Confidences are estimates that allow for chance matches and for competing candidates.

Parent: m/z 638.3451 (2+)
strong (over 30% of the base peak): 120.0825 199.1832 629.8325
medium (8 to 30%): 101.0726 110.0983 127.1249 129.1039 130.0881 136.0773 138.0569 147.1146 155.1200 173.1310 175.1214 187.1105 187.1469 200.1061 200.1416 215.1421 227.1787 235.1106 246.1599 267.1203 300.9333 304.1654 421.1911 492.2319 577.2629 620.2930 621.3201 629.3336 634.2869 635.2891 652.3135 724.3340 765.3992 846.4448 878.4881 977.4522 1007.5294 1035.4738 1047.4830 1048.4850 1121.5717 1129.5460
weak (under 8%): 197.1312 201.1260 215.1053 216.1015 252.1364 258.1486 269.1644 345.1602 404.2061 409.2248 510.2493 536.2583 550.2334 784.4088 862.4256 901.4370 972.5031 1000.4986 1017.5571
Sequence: [Delta:H(2)C(2)]-KNEIINEYAR (prob. 90%)
Mods: an acetaldehyde adduct on the N-terminus; Matched intensity: 35%; Backbone bonds with an ion: 8 of 9; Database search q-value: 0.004; Taxon: Leuconostoc gelidum
Fragment ions: 175.1214 [y1+], 246.1599 [y2+], 409.2248 [y3+], 652.3135 [y5+], 765.3992 [y6+], 878.4881 [y7+], 1007.5294 [y8+], 1121.5717 [y9+], 155.1200 [b1+], 269.1644 [b2+], 635.2891 [y5-NH3+], 252.1364 [b2-NH3+], 127.1249 [a1+], 629.8325 [p-NH3++], 136.0773 [imm. Y]

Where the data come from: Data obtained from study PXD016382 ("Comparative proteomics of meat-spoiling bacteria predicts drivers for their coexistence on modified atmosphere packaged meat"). Sample details: material: bacterial cells; medium: meat simulation medium; time: exponential growth phase. Digested with trypsin. Instrument used: Q Exactive HF-X. Fragmentation used: HCD.